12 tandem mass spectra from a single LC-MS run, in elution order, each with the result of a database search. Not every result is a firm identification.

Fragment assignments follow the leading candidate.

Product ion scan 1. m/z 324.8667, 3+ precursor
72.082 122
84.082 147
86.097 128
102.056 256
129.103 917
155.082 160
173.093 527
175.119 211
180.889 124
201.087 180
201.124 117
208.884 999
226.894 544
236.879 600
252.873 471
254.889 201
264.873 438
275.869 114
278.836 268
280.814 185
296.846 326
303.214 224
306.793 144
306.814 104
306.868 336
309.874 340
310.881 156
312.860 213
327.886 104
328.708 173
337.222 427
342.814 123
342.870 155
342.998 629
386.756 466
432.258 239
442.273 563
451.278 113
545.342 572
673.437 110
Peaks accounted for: 72.08 -> imm. V, 84.08 -> imm. K-NH3, 86.10 -> imm. L/I, 102.06 -> imm. E, 173.09 -> a2, 175.12 -> y1, 201.09 -> b2, 303.21 -> y2, 328.71 -> y5-NH3++, 337.22 -> y5++, 386.76 -> y6++, 432.26 -> y3, 442.27 -> y7-H2O++, 451.28 -> y7++, 545.34 -> y4, 673.44 -> y5
Leading candidate: AEVKIEKR, 0.99

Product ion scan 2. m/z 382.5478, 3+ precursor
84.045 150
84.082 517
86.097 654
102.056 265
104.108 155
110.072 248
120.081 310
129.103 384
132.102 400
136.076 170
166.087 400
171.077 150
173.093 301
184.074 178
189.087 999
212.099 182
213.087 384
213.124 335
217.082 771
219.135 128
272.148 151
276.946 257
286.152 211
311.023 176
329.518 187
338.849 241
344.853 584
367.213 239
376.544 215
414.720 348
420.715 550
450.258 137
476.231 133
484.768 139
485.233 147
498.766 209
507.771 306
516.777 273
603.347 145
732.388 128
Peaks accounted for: 84.05 -> imm. E-H2O, 84.08 -> imm. K-NH3, 86.10 -> imm. L/I, 102.06 -> imm. E, 132.10 -> y1, 219.14 -> y2, 272.15 -> b4++, 286.15 -> b2, 376.54 -> prec-H2O+++, 414.72 -> b6++, 498.77 -> b8-H2O++, 507.77 -> b8++, 603.35 -> y5, 732.39 -> y6
Leading candidate: REKEERVSL, 0.99

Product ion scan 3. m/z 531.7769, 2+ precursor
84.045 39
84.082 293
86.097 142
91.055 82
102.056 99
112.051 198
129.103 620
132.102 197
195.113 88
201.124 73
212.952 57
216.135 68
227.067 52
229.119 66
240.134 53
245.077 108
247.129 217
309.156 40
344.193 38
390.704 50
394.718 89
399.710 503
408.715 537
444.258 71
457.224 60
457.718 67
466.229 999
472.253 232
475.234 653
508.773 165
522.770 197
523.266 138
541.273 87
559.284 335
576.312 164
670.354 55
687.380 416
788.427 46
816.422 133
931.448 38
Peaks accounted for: 84.05 -> imm. E-H2O, 84.08 -> imm. K-NH3, 86.10 -> imm. L/I, 102.06 -> imm. E, 132.10 -> y1, 216.14 -> internal SK, 227.07 -> internal ED-H2O, 229.12 -> y2-H2O, 245.08 -> internal ED, 247.13 -> y2, 344.19 -> b6++, 399.71 -> b7-H2O++, 408.72 -> b7++, 444.26 -> a4, 457.22 -> b8-H2O++, 457.72 -> b8-NH3++, 466.23 -> b8++, 472.25 -> b4, 522.77 -> prec-H2O++, 523.27 -> prec-NH3++, 541.27 -> b5-H2O, 559.28 -> b5, 670.35 -> b6-NH3, 687.38 -> b6, 788.43 -> a7, 816.42 -> b7, 931.45 -> b8
Leading candidate: RESVSKEDL, 0.55; alternatively RDSISKEDL, 0.45
Different peptides fit this precursor.

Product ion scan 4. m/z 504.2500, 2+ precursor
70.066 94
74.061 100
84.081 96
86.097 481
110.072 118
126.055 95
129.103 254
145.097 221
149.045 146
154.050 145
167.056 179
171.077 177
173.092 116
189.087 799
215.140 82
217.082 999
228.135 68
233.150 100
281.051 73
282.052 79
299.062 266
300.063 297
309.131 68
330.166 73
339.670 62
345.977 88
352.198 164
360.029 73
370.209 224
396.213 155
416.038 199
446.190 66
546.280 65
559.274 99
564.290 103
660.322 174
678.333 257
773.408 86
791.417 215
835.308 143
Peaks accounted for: 74.06 -> imm. T, 86.10 -> imm. L/I, 110.07 -> imm. H, 189.09 -> a2, 215.14 -> y2-H2O, 217.08 -> b2, 228.14 -> internal LN, 233.15 -> y2, 309.13 -> internal NGH, 330.17 -> b3, 339.67 -> y6++, 352.20 -> y3-H2O, 370.21 -> y3, 396.21 -> y7++, 446.19 -> internal NGHH, 546.28 -> y5-H2O, 564.29 -> y5, 660.32 -> y6-H2O, 678.33 -> y6, 773.41 -> y7-H2O, 791.42 -> y7
Leading candidate: SELNGHHTL, 0.99

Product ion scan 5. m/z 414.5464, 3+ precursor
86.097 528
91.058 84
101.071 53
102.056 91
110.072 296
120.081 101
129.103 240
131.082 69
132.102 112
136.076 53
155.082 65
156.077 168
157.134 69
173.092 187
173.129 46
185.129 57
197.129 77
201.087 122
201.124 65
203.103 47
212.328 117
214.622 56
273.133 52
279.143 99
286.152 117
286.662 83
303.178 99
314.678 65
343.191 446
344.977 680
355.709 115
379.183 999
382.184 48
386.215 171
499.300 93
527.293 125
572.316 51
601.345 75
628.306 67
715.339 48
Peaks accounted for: 86.10 -> imm. L/I, 101.07 -> imm. Q, 102.06 -> imm. E, 110.07 -> imm. H, 132.10 -> y1, 201.12 -> y2-H2O, 286.15 -> b2, 386.22 -> a3, 499.30 -> a4, 527.29 -> b4, 628.31 -> y6, 715.34 -> y7
Leading candidate: REQLSSANHSL, 0.90

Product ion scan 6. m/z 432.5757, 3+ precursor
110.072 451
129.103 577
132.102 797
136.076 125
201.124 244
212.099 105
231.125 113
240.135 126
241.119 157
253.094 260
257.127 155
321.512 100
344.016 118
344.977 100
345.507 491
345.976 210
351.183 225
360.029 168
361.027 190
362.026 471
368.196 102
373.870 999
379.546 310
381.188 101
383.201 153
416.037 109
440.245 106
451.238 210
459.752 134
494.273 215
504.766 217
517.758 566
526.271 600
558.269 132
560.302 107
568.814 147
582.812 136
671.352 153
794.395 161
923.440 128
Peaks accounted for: 110.07 -> imm. H, 132.10 -> y1, 136.08 -> imm. Y, 240.14 -> b2-H2O, 241.12 -> b2-NH3, 381.19 -> internal KHD, 459.75 -> b7-H2O++, 494.27 -> internal IKHD, 517.76 -> b8-NH3++, 526.27 -> b8++, 558.27 -> b4, 582.81 -> b9++, 671.35 -> b5
Leading candidate: KEYHIKHDIL, 0.90

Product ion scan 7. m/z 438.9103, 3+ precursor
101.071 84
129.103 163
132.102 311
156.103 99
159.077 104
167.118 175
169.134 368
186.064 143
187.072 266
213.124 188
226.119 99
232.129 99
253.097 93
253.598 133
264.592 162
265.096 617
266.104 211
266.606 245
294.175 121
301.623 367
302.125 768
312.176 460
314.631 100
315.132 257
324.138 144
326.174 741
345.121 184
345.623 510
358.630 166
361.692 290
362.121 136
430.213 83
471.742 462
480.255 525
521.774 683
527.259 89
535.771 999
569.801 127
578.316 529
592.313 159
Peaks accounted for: 101.07 -> imm. Q, 132.10 -> y1, 471.74 -> b8++, 527.26 -> b9-NH3++, 535.77 -> b9++, 592.31 -> b10++
Leading candidate: REEAARTQQLL, 0.90

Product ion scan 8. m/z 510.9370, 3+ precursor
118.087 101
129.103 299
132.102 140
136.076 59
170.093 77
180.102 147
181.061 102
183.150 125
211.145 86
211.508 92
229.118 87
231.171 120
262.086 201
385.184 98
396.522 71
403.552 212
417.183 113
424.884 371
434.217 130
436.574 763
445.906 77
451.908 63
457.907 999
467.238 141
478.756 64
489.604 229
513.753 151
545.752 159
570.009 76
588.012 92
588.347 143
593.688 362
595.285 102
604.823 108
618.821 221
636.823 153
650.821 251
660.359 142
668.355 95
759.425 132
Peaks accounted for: 132.10 -> y1, 231.17 -> y2, 417.18 -> b6++, 489.60 -> prec-CH4SO+++, 545.75 -> b8++, 650.82 -> b10++
Leading candidate: REM(+15.99)REDEKPLVL, 0.90

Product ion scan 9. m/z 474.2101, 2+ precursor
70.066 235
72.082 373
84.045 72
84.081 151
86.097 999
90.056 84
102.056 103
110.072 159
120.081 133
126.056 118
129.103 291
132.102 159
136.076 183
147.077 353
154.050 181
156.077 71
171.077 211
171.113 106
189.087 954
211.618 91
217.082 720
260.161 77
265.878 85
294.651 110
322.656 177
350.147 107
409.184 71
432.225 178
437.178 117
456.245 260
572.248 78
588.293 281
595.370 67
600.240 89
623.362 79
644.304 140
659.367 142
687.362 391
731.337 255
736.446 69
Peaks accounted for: 70.07 -> imm. P, 84.05 -> imm. E-H2O, 86.10 -> imm. L/I, 102.06 -> imm. E, 110.07 -> imm. H, 132.10 -> y1, 136.08 -> imm. Y, 189.09 -> a2, 217.08 -> b2, 322.66 -> y5++, 350.15 -> internal PDH, 432.23 -> y3, 437.18 -> internal SPDH, 644.30 -> y5, 731.34 -> y6
Leading candidate: SESPDHYL, 0.90

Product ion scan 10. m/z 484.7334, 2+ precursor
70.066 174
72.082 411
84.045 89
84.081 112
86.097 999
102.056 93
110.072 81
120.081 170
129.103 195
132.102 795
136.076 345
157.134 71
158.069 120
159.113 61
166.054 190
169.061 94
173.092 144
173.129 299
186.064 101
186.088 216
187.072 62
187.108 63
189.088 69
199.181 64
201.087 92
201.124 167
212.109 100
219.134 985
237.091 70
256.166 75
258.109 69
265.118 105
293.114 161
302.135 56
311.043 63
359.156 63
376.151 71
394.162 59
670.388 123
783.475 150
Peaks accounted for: 72.08 -> imm. V, 84.05 -> imm. E-H2O, 86.10 -> imm. L/I, 102.06 -> imm. E, 132.10 -> y1, 136.08 -> imm. Y, 159.11 -> internal VS-CO, 169.06 -> internal EG-H2O, 173.09 -> internal TA, 187.07 -> internal EG, 187.11 -> internal VS, 201.09 -> internal AE, 201.12 -> y2-H2O, 219.13 -> y2, 258.11 -> internal AEG, 265.12 -> a2, 293.11 -> b2, 302.14 -> internal ETA, 359.16 -> internal TAEG, 376.15 -> b3-H2O, 394.16 -> b3
Leading candidate: YETAEGVSL, 0.98

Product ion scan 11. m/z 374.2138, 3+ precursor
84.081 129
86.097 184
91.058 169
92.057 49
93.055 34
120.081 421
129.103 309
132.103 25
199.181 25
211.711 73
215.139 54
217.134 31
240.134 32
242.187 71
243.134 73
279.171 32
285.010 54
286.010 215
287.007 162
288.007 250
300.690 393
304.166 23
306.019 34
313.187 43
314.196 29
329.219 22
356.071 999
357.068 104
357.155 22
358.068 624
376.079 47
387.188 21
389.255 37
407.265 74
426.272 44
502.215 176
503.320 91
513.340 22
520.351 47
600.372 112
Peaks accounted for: 84.08 -> imm. K-NH3, 86.10 -> imm. L/I, 120.08 -> imm. F, 132.10 -> y1, 240.13 -> b2-H2O, 279.17 -> y2, 387.19 -> b3, 389.26 -> y3-H2O, 407.27 -> y3, 502.22 -> b4, 503.32 -> y4-NH3, 520.35 -> y4
Leading candidate: KEEDVLKFL, 0.99

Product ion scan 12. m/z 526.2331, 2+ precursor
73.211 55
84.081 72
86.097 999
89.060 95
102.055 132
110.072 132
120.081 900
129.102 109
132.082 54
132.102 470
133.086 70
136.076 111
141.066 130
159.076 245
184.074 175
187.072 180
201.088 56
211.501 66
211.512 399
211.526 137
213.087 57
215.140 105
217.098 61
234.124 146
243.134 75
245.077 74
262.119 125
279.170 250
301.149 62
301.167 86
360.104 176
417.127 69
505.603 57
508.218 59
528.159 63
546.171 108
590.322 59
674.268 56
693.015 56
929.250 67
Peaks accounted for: 86.10 -> imm. L/I, 102.06 -> imm. E, 120.08 -> imm. F, 132.10 -> y1, 159.08 -> a2, 187.07 -> b2, 215.14 -> internal EI-CO, 234.12 -> internal NF-CO, 243.13 -> internal EI, 245.08 -> internal ED, 262.12 -> internal NF, 279.17 -> y2, 360.10 -> internal EDD, 417.13 -> b4, 528.16 -> b5-H2O, 546.17 -> b5
Leading candidate: GEDDEINFL, 0.99

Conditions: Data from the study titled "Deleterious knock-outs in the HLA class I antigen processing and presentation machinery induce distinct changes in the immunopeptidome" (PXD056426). The analysed material came from Homo sapiens. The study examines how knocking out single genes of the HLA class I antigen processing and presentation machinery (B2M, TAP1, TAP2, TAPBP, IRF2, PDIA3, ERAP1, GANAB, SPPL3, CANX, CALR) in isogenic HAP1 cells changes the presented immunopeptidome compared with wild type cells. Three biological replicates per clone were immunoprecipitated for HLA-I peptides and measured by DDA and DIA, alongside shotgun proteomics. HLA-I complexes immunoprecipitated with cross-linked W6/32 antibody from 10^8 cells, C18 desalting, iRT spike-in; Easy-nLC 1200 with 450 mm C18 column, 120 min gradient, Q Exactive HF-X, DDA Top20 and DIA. Sample conditions: strain: HAP1; material: cultured cells; extract: HLA class I immunopeptides (W6/32 immunoprecipitation). The experiment did not involve protease digestion of the sample. The fragments were produced by HCD.